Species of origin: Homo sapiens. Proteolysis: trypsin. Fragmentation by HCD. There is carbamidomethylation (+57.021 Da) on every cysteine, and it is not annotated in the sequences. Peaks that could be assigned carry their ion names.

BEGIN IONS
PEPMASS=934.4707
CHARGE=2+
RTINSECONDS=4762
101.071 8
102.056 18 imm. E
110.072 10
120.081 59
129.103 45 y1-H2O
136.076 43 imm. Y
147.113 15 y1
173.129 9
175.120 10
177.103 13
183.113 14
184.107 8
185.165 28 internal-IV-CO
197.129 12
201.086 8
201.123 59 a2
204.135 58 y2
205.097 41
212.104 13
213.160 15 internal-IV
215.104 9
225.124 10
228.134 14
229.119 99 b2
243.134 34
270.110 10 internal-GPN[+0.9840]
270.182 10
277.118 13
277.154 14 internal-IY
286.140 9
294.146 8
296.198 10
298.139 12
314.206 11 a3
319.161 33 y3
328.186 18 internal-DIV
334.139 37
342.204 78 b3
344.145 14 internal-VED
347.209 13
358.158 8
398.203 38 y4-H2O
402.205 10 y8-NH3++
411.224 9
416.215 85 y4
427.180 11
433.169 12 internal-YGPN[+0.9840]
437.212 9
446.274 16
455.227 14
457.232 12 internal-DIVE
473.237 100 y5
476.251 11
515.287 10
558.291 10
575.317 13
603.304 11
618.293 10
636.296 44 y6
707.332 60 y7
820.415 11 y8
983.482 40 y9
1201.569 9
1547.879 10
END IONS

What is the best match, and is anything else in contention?
LDIVEDSIYIAYGPN[+0.9840]GK
Est. probability: 99%

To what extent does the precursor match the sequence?
That is an error of +0.9 ppm, since the calculated m/z is 934.4698.

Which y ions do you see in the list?
y1, y2, y3, y4, y5, y6, y7, y8 and y9.

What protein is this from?
RNA-binding protein 12 (RBM12, Q9NTZ6), residues 453 to 469.

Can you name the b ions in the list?
b2 and b3.